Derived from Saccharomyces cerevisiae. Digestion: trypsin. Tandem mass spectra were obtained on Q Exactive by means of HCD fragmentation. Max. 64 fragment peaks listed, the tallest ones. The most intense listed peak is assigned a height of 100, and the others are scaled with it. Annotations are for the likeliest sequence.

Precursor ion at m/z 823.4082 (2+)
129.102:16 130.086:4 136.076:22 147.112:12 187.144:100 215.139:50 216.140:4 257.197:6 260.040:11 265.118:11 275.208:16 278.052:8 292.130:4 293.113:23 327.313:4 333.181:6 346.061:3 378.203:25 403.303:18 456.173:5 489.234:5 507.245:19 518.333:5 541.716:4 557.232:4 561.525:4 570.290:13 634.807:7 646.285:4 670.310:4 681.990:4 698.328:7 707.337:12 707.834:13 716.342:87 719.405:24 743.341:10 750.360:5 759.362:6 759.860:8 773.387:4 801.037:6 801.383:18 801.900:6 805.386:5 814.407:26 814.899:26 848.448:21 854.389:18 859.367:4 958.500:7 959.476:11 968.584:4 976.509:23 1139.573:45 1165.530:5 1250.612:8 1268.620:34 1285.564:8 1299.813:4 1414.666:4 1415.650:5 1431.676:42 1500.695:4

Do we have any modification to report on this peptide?
Negative.

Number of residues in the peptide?
13 amino acid residues.

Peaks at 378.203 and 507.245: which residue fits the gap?
The gap equals 129.042 and corresponds to glutamate (E), which has a residue mass of 129.043.

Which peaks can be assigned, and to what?
y1 +K (147.11) | y2 +K (275.21) | y3 +K (403.30) | y4 +D (518.33) | y6 +SN (719.41) | y7 +E (848.45) | y8 +Q (976.51) | y9 +Y (1139.57) | y9²⁺ (570.29) | y10 +E (1268.62) | y10²⁺ (634.81) | y11 +Y (1431.68) | y11²⁺ (716.34) | b2 +TI (215.14) | b3 +Y (378.20) | b4 +E (507.25) | b5 +Y (670.31) | b12²⁺ (750.36) | y1-H2O (129.10) | y1-NH3 (130.09) | y2-H2O (257.20) | y8-H2O (958.50) | y8-NH3 (959.48) | y10-H2O (1250.61) | y11-H2O²⁺ (707.34) | y11-NH3²⁺ (707.83) | b4-H2O (489.23) | a2 (187.14) | p-H2O²⁺ (814.41) | p-NH3²⁺ (814.90) | YE-CO internal (265.12) | YQ internal (292.13) | YE internal (293.11) | imm(Y) (136.08)

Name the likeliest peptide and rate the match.
TIYEYQESNDKKK
Reliability: secure, 99%

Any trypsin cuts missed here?
2, namely after K11 and K12.